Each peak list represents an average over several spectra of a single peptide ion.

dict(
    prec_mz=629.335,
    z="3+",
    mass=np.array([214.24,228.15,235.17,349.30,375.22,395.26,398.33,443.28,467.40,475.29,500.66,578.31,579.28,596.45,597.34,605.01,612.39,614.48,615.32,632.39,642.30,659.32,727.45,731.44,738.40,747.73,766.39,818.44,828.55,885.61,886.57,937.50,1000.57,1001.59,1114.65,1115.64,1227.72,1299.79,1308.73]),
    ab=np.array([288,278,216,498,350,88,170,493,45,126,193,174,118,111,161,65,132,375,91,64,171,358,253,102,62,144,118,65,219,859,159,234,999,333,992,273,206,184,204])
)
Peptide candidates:
  NM[+15.9949]INVALNN[+0.9840]GTL[+6.0201]QHPVK	85%
Modifications: oxidation on M2, deamidation on N9 and a heavy SILAC label on L12
Elemental formula: C74[13C]6H134N24O26S
Monoisotopic mass: 1884.9823 Da
Share of listed intensity explained: 62%
Cleavages seen: 7 of 16
Species: Escherichia coli
Stretches of unproven order: N1-I3, N4-A6, L12-K17
Fragment matches:
228.15 → y2-H2O
375.22 → b3
443.28 → y8²⁺
614.48 → y11²⁺
642.30 → b6-NH3
659.32 → b6
727.45 → y6
828.55 → y7
885.61 → y8
1000.57 → y9
1001.59 → y9 13C
1114.65 → y10
1115.64 → y10 13C
1227.72 → y11

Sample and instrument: Organism: Escherichia coli. The peptide ions were fragmented by HCD. Fragment masses are of low resolution, good to about 0.5 m/z.